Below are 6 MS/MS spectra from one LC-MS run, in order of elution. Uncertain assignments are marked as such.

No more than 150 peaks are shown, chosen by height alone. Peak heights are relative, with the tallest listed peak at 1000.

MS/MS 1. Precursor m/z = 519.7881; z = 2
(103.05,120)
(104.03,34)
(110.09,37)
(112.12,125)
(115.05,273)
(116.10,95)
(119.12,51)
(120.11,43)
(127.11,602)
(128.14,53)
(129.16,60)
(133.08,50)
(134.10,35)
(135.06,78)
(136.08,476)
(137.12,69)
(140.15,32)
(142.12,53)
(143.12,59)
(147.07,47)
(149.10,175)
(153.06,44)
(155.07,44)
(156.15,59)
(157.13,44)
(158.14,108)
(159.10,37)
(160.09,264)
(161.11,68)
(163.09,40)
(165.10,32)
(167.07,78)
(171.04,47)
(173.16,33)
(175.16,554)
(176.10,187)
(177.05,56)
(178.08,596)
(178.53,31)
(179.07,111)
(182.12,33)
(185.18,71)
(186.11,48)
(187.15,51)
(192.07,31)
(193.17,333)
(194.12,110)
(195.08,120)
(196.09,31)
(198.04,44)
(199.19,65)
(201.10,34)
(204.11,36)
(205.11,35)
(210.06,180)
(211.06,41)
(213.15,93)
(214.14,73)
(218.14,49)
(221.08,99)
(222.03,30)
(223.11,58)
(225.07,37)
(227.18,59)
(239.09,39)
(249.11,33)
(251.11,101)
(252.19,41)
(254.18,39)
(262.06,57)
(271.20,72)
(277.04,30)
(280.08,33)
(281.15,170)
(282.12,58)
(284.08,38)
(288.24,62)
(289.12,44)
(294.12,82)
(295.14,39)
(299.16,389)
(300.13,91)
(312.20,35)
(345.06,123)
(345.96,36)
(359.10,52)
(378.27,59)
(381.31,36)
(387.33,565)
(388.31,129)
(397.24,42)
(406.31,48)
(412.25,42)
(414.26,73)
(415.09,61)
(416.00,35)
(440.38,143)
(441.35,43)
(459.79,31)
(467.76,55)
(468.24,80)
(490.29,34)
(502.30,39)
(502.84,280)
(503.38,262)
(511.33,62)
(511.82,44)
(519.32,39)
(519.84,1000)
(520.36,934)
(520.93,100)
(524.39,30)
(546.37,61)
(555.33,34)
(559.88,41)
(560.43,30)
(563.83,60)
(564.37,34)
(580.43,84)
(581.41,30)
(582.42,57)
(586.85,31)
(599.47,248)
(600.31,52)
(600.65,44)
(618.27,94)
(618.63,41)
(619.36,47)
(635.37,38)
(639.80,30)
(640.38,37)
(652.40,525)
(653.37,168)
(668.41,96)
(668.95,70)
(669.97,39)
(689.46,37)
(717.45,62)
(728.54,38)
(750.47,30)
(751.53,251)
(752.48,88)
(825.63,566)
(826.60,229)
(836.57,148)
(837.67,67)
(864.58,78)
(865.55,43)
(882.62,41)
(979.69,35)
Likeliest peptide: [Carbamidomethyl]-RPEPDVLR
Match confidence: tentative, 60%
Fragment annotation:
  175.16 y1
  288.24 y2
  387.33 y3
  502.30 y4
  599.47 y5
  728.54 y6
  825.63 y7
  440.38 b3
  652.40 b5
  751.53 b6
  864.58 b7
  158.14 y1-NH3
  294.12 b2-NH3
  635.37 b5-NH3
  412.25 a3
  388.31 y3 13C
  441.35 b3 13C
  600.31 y5 13C
  653.37 b5 13C
  752.48 b6 13C
  826.60 y7 13C
  865.55 b7 13C

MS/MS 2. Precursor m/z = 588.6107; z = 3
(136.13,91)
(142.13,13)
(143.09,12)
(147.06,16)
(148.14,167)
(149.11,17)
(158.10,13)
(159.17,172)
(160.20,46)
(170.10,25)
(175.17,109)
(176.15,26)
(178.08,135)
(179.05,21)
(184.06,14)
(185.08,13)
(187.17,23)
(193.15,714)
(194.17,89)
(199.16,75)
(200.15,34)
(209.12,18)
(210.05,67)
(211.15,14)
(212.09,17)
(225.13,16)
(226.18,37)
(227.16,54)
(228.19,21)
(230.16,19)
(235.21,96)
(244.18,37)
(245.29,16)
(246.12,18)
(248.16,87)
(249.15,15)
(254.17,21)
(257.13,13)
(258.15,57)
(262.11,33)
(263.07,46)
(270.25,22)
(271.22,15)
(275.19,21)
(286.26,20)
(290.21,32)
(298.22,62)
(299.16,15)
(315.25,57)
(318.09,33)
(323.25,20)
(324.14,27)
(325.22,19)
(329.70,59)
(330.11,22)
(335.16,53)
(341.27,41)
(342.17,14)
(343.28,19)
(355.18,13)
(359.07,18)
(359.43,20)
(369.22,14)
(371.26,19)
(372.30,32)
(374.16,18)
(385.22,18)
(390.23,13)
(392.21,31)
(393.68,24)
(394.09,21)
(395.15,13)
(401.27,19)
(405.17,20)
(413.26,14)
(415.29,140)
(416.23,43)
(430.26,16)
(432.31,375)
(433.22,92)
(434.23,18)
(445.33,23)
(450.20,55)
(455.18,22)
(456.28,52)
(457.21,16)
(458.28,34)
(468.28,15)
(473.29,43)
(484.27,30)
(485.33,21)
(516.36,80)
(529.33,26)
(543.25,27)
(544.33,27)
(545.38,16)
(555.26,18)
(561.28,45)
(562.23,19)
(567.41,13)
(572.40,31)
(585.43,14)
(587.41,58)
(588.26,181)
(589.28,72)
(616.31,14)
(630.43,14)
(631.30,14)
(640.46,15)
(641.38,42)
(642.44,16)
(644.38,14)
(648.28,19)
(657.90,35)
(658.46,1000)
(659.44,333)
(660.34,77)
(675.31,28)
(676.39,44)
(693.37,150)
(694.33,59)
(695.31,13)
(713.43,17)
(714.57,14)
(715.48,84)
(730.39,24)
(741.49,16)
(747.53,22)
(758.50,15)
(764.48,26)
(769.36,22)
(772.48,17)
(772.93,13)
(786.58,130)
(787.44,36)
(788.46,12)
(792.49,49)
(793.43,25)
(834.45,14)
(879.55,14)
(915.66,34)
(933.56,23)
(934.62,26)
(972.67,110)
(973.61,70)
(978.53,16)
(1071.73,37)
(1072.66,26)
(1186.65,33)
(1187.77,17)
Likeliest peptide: [Carbamidomethyl]-YNDKDVWKPEPC[Carbamidomethyl]R
Match confidence: fair, 75%
Fragment annotation:
  175.17 y1
  432.31 y3
  658.46 y5
  786.58 y6
  972.67 y7
  1071.73 y8
  450.20 b3
  693.37 b5
  792.49 b6
  415.29 y3-NH3
  676.39 b5-NH3
  193.15 a1
  715.48 y11²⁺ or b11²⁺
  136.13 Y immonium
  159.17 W immonium
  416.23 y3-NH3 13C
  433.22 y3 13C
  659.44 y5 13C
  694.33 b5 13C
  787.44 y6 13C
  793.43 b6 13C
  973.61 y7 13C
  1072.66 y8 13C

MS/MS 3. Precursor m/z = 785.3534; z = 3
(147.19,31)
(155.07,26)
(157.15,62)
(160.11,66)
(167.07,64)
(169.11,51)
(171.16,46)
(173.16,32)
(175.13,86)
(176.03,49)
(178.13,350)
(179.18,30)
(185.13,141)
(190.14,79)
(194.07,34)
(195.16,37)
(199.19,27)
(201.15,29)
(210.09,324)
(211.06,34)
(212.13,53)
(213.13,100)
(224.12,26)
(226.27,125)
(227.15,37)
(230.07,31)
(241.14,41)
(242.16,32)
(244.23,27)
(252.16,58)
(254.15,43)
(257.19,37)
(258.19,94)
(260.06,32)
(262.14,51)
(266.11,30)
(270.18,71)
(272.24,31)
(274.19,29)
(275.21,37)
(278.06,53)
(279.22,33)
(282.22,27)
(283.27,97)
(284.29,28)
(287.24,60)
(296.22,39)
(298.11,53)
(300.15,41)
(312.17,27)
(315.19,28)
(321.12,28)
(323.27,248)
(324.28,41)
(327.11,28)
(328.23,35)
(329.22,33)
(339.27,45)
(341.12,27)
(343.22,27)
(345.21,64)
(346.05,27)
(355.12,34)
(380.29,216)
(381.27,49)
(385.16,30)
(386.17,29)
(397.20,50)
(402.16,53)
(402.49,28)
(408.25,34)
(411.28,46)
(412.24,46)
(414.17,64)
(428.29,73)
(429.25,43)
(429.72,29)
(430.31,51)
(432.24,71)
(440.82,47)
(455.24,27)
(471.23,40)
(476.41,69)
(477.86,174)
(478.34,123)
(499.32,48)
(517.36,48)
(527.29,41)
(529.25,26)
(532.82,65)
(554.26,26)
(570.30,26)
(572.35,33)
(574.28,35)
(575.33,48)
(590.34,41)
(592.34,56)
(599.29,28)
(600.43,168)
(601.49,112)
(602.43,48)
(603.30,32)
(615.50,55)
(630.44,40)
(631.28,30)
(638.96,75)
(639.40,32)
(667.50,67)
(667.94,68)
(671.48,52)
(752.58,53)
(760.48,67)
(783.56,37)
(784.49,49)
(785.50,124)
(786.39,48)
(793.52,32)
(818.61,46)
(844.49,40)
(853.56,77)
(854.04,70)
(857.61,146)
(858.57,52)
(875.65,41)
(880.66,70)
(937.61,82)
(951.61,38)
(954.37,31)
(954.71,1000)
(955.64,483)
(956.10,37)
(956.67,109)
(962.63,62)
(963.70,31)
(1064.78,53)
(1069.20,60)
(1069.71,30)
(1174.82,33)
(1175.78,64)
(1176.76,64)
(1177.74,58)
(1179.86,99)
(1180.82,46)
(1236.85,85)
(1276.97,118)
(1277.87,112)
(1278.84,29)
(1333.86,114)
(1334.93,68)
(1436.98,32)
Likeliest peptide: unknown

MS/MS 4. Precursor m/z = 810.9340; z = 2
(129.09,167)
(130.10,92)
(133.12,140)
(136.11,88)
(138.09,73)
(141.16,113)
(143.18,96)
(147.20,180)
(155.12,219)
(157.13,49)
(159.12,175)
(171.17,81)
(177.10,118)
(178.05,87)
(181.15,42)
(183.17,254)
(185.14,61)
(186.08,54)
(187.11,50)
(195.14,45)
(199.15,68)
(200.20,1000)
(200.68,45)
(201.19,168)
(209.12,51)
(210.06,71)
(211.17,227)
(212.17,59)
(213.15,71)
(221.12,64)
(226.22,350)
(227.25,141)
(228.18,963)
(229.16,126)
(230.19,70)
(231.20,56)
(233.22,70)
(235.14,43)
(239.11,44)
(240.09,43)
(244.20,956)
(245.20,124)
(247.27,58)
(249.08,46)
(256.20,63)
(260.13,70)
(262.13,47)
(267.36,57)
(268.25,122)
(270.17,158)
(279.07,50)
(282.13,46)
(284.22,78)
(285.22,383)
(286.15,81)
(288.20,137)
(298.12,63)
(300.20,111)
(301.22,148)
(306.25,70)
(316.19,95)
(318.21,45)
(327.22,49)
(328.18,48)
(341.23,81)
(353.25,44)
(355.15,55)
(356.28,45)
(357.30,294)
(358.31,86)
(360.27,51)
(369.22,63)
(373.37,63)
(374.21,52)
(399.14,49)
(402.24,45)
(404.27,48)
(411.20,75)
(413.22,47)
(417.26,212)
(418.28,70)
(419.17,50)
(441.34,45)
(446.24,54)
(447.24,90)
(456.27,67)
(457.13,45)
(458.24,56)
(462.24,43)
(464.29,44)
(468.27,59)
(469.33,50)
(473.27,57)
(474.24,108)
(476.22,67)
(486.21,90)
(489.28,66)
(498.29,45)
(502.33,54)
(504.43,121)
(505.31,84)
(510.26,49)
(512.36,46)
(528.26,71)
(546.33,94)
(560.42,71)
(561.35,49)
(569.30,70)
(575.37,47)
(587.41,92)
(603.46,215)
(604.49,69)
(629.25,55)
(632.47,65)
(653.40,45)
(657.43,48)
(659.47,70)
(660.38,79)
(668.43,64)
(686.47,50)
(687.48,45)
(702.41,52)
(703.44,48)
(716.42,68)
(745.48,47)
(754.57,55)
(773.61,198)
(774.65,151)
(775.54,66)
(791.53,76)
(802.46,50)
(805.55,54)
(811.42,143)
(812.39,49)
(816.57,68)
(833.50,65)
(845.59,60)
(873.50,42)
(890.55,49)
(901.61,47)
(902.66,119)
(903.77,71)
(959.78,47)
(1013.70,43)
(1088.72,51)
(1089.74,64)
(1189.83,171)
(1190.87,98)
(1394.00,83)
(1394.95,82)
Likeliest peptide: NLGFTE[Carbamidomethyl]EGIVFLPK
Match confidence: tentative, 60%
Next best: NLGFTEE[Carbamidomethyl]GIVFLPK (speculative, 10%)
The peaks do not settle the modification site.
Fragment annotation (first sequence):
  147.20 y1
  244.20 y2
  357.30 y3
  504.43 y4
  603.46 y5
  773.61 y7
  902.66 y8
  1088.72 y9
  1189.83 y10
  228.18 b2
  285.22 b3
  129.09 y1-H2O
  226.22 y2-H2O
  211.17 b2-NH3
  268.25 b3-NH3
  702.41 b6-NH3
  200.20 a2
  404.27 a4
  358.31 y3 13C
  604.49 y5 13C
  903.77 y8 13C
  1190.87 y10 13C

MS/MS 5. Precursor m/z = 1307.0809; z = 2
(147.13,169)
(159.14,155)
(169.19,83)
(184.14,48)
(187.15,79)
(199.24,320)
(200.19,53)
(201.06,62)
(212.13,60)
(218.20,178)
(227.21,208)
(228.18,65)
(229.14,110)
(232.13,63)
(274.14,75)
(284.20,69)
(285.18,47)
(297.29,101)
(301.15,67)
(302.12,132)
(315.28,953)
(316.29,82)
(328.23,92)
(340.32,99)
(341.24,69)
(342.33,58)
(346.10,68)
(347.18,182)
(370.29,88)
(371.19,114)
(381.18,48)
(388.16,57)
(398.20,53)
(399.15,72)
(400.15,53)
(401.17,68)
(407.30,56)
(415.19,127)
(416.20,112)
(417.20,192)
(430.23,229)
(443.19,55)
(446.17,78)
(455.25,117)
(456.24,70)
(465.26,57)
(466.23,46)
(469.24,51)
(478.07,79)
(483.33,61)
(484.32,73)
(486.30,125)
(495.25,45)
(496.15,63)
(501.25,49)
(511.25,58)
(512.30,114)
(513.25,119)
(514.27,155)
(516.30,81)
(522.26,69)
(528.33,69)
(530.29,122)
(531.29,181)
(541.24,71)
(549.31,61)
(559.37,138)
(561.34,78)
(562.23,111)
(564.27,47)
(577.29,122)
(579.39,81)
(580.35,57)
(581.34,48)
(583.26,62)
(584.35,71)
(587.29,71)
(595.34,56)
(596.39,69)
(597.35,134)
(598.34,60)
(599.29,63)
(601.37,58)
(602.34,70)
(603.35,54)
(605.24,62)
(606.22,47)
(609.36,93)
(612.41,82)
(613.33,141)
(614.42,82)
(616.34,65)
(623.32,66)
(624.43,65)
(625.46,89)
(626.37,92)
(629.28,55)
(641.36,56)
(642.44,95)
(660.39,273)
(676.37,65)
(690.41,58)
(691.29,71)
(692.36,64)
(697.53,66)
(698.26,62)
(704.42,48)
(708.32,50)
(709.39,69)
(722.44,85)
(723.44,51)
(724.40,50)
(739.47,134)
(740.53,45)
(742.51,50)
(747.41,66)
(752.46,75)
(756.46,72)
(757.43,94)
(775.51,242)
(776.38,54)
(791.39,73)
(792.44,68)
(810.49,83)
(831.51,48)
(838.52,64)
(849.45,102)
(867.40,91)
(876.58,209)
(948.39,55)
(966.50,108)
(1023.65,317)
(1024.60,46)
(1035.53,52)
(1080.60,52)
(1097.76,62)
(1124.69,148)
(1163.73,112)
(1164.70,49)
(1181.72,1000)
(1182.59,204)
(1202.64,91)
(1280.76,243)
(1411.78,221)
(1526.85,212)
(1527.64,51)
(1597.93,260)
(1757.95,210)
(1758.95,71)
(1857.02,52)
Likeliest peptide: LLNN[Deamidated]WDVC[Carbamidomethyl]ADMVGTFTDTEDPAK
Match confidence: fair, 70%
Next best: LLN[Deamidated]NWDVC[Carbamidomethyl]ADMVGTFTDTEDPAK (speculative, 15%); LLNNWDVC[Carbamidomethyl]ADMVGTFTDTEDPAK via the M+1 peak (speculative, 5%)
Fragment annotation (first sequence):
  147.13 y1
  218.20 y2
  315.28 y3
  430.23 y4
  559.37 y5
  660.39 y6
  775.51 y7
  876.58 y8
  1023.65 y9
  1124.69 y10
  1181.72 y11
  1280.76 y12
  1411.78 y13
  1526.85 y14
  1597.93 y15
  1757.95 y16
  1857.02 y17
  227.21 b2
  642.44 b5
  757.43 b6
  1202.64 b10
  297.29 y3-H2O
  1163.73 y11-H2O
  625.46 b5-NH3
  739.47 b6-H2O
  838.52 b7-H2O
  199.24 a2
  159.14 W immonium
  776.38 y7 13C
  1024.60 y9 13C
  1182.59 y11 13C
  1758.95 y16 13C

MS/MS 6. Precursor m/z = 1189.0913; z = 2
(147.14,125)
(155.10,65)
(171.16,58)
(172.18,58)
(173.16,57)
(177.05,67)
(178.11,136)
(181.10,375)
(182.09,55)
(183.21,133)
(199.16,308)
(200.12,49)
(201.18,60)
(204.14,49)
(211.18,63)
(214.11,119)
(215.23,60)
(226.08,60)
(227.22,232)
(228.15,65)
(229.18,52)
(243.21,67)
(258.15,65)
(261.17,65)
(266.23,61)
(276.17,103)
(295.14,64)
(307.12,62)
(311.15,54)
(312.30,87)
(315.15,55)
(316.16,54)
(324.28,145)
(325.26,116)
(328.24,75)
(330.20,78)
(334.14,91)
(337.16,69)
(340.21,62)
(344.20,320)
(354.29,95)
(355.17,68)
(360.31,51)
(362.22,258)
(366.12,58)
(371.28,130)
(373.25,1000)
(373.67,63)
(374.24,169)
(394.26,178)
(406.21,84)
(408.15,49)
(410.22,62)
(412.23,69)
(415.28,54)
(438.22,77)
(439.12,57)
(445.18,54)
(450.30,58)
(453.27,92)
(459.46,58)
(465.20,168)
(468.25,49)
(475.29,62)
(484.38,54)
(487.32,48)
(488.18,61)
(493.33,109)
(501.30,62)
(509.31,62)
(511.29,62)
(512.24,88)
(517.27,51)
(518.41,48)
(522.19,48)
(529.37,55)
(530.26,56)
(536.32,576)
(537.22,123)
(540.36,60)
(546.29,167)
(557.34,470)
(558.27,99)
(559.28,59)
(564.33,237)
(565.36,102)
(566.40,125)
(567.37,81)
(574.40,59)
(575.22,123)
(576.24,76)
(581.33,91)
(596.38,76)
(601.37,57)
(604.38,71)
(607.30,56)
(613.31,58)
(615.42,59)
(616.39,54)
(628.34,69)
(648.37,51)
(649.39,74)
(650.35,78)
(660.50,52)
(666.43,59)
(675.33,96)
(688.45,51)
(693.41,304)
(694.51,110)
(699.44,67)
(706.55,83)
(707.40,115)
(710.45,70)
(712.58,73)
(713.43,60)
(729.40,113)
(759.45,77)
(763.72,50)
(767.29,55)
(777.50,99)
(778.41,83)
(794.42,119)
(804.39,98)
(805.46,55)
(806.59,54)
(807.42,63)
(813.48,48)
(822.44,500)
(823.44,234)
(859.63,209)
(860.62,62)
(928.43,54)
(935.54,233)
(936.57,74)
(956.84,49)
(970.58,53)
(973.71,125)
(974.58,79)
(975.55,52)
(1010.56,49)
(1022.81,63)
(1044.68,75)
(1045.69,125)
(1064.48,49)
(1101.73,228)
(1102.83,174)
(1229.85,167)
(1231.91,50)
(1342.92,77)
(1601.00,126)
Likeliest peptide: [Carbamyl]-GIPTYMAEEIQGANPILYPEK
Match confidence: good, 90%
Explained intensity: 30% | Order taken from the database: G1-I2, P15-I16
Fragment annotation:
  147.14 y1
  276.17 y2
  373.25 y3
  536.32 y4
  649.39 y5
  859.63 y7
  973.71 y8
  1044.68 y9
  1101.73 y10
  1229.85 y11
  1342.92 y12
  1601.00 y14
  214.11 b2
  311.15 b3
  412.23 b4
  575.22 b5
  706.55 b6
  777.50 b7
  394.26 b4-H2O
  557.34 b5-H2O
  688.45 b6-H2O
  759.45 b7-H2O
  537.22 y4 13C
  558.27 b5-H2O 13C
  860.62 y7 13C
  974.58 y8 13C
  1102.83 y10 13C

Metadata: Enzyme used for proteolysis: trypsin. MS/MS fragmentation: HCD. The fragment scans are low resolution (about ±0.5 m/z).